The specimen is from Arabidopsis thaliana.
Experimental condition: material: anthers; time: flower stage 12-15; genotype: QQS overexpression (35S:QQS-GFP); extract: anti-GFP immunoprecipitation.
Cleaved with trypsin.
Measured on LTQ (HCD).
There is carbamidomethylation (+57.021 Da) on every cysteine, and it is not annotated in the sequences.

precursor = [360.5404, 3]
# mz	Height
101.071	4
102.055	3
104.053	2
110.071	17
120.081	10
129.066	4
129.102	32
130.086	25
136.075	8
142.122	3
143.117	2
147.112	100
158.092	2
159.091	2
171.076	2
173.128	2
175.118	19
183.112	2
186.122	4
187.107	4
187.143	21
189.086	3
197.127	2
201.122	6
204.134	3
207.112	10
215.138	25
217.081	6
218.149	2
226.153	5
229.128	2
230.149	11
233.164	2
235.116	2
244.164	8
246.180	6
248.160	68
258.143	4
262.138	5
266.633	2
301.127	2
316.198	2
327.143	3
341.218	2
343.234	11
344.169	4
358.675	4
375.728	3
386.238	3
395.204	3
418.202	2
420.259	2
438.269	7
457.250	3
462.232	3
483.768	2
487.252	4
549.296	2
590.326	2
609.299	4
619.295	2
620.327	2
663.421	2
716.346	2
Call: ITDSPKPPPK
How sure: 0.99
Not ruled out: -
Modifications: none
Monoisotopic mass: 1078.6023 Da
Matched intensity: 46%
Backbone bonds with an ion: 8 of 9
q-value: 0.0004
Observed mass: 1078.599 Da
Specificity: one end was not made by the enzyme
Order not fixed by the main ion series: P5-K6
Peaks accounted for: 129.102 -> y1-H2O, 130.086 -> y1-NH3, 147.112 -> y1, 187.143 -> a2, 197.127 -> b2-H2O, 215.138 -> b2, 226.153 -> y2-H2O, 244.164 -> y2, 341.218 -> y3, 375.728 -> y7++, 420.259 -> y4-H2O, 438.269 -> y4, 483.768 -> y9++, 663.421 -> y6